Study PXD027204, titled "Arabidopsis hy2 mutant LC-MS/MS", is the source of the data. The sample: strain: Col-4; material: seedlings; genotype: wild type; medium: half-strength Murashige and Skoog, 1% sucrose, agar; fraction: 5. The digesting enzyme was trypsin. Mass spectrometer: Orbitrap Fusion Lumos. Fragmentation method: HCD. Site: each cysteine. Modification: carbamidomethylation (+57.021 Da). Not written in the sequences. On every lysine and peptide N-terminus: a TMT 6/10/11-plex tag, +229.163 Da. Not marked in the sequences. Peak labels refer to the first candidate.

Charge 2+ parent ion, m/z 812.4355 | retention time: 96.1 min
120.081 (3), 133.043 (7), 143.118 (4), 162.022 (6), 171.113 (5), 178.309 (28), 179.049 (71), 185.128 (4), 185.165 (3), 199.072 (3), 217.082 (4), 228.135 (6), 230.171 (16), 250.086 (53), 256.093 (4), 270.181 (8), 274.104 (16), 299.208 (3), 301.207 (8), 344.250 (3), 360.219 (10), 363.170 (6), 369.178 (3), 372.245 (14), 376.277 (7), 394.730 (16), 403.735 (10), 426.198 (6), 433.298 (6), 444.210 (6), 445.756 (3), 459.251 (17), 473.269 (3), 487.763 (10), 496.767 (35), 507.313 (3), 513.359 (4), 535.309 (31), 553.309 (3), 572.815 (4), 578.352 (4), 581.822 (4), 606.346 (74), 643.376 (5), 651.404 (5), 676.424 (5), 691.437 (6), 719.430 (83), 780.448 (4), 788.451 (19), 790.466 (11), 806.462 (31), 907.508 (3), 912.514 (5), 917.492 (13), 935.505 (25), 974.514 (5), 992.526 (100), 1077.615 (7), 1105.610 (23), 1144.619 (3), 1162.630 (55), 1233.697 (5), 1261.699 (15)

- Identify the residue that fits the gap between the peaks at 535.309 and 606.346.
  The match is alanine (A): gap 71.037, residue mass 71.037.

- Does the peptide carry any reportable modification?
  No reportable modification.

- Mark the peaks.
  179.049 [y1+ +C], 250.086 [y2+ +A], 363.170 [y3+ +I], 301.207 [b1+ +A], 372.245 [b2+ +A], 535.309 [b3+ +Y], 606.346 [b4+ +A], 719.430 [b5+ +L], 806.462 [b6+ +S], 935.505 [b7+ +E], 992.526 [b8+ +G], 1105.610 [b9+ +L], 1162.630 [b10+ +G], 1261.699 [b11+ +V], 788.451 [b6-H2O+], 917.492 [b7-H2O+], 974.514 [b8-H2O+], 1144.619 [b10-H2O+], 344.250 [a2+], 507.313 [a3+], 578.352 [a4+], 691.437 [a5+], 907.508 [a7+], 1077.615 [a9+], 1233.697 [a11+], 143.118 [int GL-CO], 171.113 [int GL], 185.128 [int AL], 199.072 [int SE-H2O], 217.082 [int SE], 228.135 [int GLG], 256.093 [int SEG-H2O], 270.181 [int LGV], 274.104 [int SEG], 133.043 [immonium C(cam)], 230.171 [intact tag]

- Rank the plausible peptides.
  {"AAYALSEGLGVIAC": "very strong"}

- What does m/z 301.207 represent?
  Assignment for m/z 301.207: b1+, i.e. the first residue (A), charge 1+.

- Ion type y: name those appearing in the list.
  y1, y2 and y3.

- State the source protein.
  Triosephosphate isomerase, chloroplastic (TIM, Q9SKP6), residues 173 to 186.

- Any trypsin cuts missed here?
  There are none.